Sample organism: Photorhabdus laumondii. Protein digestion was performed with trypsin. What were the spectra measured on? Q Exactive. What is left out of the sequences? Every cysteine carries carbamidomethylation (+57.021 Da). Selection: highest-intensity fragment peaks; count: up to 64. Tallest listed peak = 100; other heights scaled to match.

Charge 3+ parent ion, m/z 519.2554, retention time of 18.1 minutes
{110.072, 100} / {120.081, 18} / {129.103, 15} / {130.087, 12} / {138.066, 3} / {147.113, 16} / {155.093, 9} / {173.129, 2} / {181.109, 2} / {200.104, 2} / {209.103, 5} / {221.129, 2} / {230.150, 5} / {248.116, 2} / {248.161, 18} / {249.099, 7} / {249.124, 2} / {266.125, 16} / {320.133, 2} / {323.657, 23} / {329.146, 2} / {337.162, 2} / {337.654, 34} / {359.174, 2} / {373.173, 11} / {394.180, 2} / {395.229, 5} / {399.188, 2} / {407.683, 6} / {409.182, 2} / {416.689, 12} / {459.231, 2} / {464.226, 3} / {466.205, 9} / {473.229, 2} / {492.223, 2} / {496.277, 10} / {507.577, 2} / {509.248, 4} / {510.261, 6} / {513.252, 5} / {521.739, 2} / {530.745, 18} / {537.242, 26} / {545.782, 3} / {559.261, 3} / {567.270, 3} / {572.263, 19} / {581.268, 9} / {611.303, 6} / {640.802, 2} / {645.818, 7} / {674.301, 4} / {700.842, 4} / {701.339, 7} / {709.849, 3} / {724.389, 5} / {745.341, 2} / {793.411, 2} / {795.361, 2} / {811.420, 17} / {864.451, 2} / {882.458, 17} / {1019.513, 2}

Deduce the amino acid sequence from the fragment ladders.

Taking the precursor at m/z 519.2554 with its charge of 3+, we get a neutral mass of 1554.744 Da.

y ions read from the C-terminal end; the starting point is water plus a proton (19.018):
y1 147.113: +128.095 = K
y2 248.161: +101.048 = T
y3 395.229: +147.068 = F
y4 496.277: +101.048 = T
y5 611.303: +115.026 = D
y6 724.389: +113.086 = L/I
y7 811.420: +87.031 = S
y8 882.458: +71.038 = A
y9 1019.513: +137.055 = H
Subtracting the last y ion from MH+: 536.24 = a gap that this step does not resolve

b ions read from the N-terminal end; the starting point is a proton (1.007):
b2 266.125: +265.118 = perhaps H + Q (order unknown)
b3 337.162: +71.037 = A
b4 466.205: +129.043 = E
b5 537.242: +71.037 = A
b6 674.301: +137.059 = H
b7 745.341: +71.040 = A

What the steps support is [gap 265.118]AEAHASLDTFTK; they leave the rest open. Each L may be isoleucine.

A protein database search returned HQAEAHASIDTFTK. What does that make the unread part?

HQ weighs 265.117, for the gap of 265.118.
Calculated mass 1554.743 Da; observed 1554.744 Da.

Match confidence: 99%
Fragment ions:
mz,ion
147.113,y1
248.161,y2
395.229,y3
496.277,y4
611.303,y5
724.389,y6
811.420,y7
882.458,y8
1019.513,y9
510.261,y9^2+
545.782,y10^2+
645.818,y12^2+
709.849,y13^2+
266.125,b2
337.162,b3
466.205,b4
537.242,b5
674.301,b6
337.654,b6^2+
745.341,b7
373.173,b7^2+
416.689,b8^2+
473.229,b9^2+
530.745,b10^2+
581.268,b11^2+
129.103,y1-H2O
130.087,y1-NH3
230.150,y2-H2O
793.411,y7-H2O
864.451,y8-H2O
700.842,y13-H2O^2+
701.339,y13-NH3^2+
248.116,b2-H2O
249.099,b2-NH3
320.133,b3-NH3
407.683,b8-H2O^2+
464.226,b9-H2O^2+
521.739,b10-H2O^2+
572.263,b11-H2O^2+
509.248,a5
513.252,prec-H2O^3+
181.109,internal-AH-CO
200.104,internal-QA
209.103,internal-AH
221.129,internal-TF-CO
249.124,internal-TF
329.146,internal-QAE
409.182,internal-AEAH
110.072,imm H
120.081,imm F